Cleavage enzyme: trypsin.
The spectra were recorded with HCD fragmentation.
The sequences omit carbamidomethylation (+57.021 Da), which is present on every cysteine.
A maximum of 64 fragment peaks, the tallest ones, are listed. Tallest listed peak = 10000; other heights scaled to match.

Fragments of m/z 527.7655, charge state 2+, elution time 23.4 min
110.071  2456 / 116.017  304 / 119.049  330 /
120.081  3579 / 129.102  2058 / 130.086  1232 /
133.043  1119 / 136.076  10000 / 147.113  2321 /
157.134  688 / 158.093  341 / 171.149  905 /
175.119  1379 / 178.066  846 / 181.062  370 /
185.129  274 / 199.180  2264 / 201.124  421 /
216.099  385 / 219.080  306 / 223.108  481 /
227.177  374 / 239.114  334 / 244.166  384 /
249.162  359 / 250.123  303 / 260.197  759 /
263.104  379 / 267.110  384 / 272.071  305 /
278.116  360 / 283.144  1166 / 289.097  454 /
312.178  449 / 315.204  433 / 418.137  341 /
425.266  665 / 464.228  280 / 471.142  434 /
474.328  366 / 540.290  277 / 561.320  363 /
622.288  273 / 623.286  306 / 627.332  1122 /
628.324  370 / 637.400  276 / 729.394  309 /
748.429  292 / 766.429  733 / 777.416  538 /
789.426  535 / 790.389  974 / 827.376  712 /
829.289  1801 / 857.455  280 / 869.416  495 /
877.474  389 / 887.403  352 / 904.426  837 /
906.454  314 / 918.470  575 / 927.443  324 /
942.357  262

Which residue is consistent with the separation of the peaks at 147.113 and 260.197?
The observed gap, 113.084, agrees with the residue mass of leucine or isoleucine (L/I), 113.084.

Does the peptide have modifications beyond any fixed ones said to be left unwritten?
Negative.

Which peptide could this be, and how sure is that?
* CQEYTLIK (firm)

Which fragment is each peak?
y1 +K 147.11, y2 +I 260.20, y4 +TL 474.33, y6 +EY 766.43, b2 +CQ 289.10, b3 +E 418.14, y1-H2O 129.10, y1-NH3 130.09, y6-H2O 748.43, y7-NH3 877.47, b2-NH3 272.07, a1 133.04, imm. Y 136.08
Likely also present: YFDSYNYSDIHR (3+), giving y1 175.12, y2 312.18, y3 425.27, y4 540.29, y6 790.39, y7 904.43